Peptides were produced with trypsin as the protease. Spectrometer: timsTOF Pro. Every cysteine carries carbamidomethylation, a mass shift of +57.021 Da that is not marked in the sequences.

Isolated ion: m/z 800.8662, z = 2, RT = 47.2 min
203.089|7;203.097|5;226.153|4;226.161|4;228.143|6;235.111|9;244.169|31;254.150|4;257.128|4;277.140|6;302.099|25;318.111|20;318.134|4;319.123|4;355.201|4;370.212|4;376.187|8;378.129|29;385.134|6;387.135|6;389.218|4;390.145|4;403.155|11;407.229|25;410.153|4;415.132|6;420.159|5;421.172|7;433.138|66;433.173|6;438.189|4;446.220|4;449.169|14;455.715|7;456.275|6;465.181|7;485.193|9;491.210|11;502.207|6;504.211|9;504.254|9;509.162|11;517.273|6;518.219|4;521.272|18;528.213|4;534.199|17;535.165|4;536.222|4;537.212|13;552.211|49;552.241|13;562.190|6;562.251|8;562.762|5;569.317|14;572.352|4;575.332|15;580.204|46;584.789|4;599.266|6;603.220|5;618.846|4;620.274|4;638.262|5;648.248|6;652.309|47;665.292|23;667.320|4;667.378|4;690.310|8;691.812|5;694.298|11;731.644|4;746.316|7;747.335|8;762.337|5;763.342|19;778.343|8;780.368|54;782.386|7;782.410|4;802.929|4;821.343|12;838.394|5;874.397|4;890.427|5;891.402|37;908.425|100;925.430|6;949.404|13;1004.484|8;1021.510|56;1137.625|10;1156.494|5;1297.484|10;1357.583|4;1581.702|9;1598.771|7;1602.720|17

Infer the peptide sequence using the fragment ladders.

From precursor m/z 800.8662 and charge 2+, the neutral mass comes to 1599.718 Da.

The y series is read from the C-terminus and starts from water plus a proton (19.018):
y2 244.169: +225.151 = perhaps K + P (order unknown)
y3 407.229: +163.060 = Y
y4 521.272: +114.043 = N
y5 652.309: +131.037 = M
y6 780.368: +128.059 = Q
y7 908.425: +128.057 = Q
y8 1021.510: +113.085 = L/I
Gap from the last y ion to MH+: 579.22 = a gap, left open

b ions: N-terminus first, starting mass one proton (1.007):
b? 318.111: +317.104 = perhaps M + W (order unknown)
b? 433.138: +115.027 = D
b? 580.204: +147.066 = F
b? 821.343: +241.139 = perhaps L/I + Q (order unknown)
b? 949.404: +128.061 = Q

Putting the steps together: [317.104]DFLQQMNY[225.151]. This is not a full sequence. Read L as L or I.

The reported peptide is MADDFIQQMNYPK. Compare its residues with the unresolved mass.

317.104 = MAD (calculated 317.105)
225.151 = PK (calculated 225.148)
Peptide mass: 1599.706 Da (calculated).

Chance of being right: 0.99
What each peak is: y_7 (908.425); b_4 (433.138); y_8 (1021.510); y_6 (780.368); a_5 (552.211); y_5 (652.309); b_5 (580.204); y_7-NH3 (891.402); y_2 (244.169); internal DDF (378.129); y_3 (407.229); internal ADD (302.099); b_3 (318.111); y_6-NH3 (763.342); y_4 (521.272); internal QMNY (537.212); b_8 (949.404); b_7 (821.343); internal DDFI (491.210); internal DFI (376.187); y_8-NH3 (1004.484); internal FIQQ (517.273); b_4-H2O (415.132); b_5-H2O (562.190); internal QQMN (502.207); y_3-H2O (389.218); y_2-H2O (226.153); y_9^2 (584.789)